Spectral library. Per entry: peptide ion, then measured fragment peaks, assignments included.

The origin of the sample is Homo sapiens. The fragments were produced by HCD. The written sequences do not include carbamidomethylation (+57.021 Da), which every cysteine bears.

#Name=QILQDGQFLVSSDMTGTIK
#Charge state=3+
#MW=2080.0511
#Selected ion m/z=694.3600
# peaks
120.081 (rel. int. 64.9) "imm F"
129.103 (rel. int. 5.0) "y1-18"
130.087 (rel. int. 3.9) "y1-17"
136.076 (rel. int. 5.1)
147.113 (rel. int. 12.2) "y1"
159.092 (rel. int. 3.9)
175.119 (rel. int. 5.2)
185.165 (rel. int. 9.8)
187.107 (rel. int. 3.7) "internal VS"
197.129 (rel. int. 4.5)
214.156 (rel. int. 10.1) "a2"
233.164 (rel. int. 3.2) "internal FL-28"
242.150 (rel. int. 11.5) "b2"
246.181 (rel. int. 3.4)
249.124 (rel. int. 3.1)
261.161 (rel. int. 4.1) "internal FL"
274.120 (rel. int. 4.6)
284.009 (rel. int. 3.0)
301.114 (rel. int. 3.9) "internal QDG"
355.235 (rel. int. 4.5) "b3"
361.244 (rel. int. 5.1) "y3"
375.097 (rel. int. 5.4)
418.267 (rel. int. 17.9) "y4"
429.172 (rel. int. 4.4) "internal QDGQ"
456.735 (rel. int. 3.5)
465.283 (rel. int. 2.9) "b4-18"
465.741 (rel. int. 4.6)
483.298 (rel. int. 4.1) "b4"
509.996 (rel. int. 3.2)
519.315 (rel. int. 15.8) "y5"
522.281 (rel. int. 3.1)
542.256 (rel. int. 5.2)
590.895 (rel. int. 2.9)
598.318 (rel. int. 3.2) "b5"
638.319 (rel. int. 3.6) "b6-17"
650.358 (rel. int. 14.8) "y6"
655.346 (rel. int. 5.7) "b6"
662.245 (rel. int. 3.1)
672.370 (rel. int. 3.7)
714.415 (rel. int. 4.1)
742.353 (rel. int. 3.3)
765.384 (rel. int. 27.3) "y7"
783.403 (rel. int. 33.5) "b7"
788.959 (rel. int. 3.5)
802.401 (rel. int. 3.6)
834.393 (rel. int. 3.6) "y8-18"
844.926 (rel. int. 4.1)
852.419 (rel. int. 29.6) "y8"
901.946 (rel. int. 3.8)
902.446 (rel. int. 5.4)
912.458 (rel. int. 10.0) "b8-18"
913.448 (rel. int. 15.2) "b8-17"
921.438 (rel. int. 10.9) "y9-18"
930.469 (rel. int. 33.4) "b8"
932.468 (rel. int. 9.7)
939.447 (rel. int. 100.0) "y9"
958.479 (rel. int. 5.0)
958.993 (rel. int. 3.5)
1020.513 (rel. int. 3.7) "y10-18"
1025.562 (rel. int. 3.9)
1038.521 (rel. int. 44.4) "y10"
1040.496 (rel. int. 4.4)
1043.559 (rel. int. 9.1) "b9"
1151.595 (rel. int. 9.0) "y11"
Confidence in the match: 0.99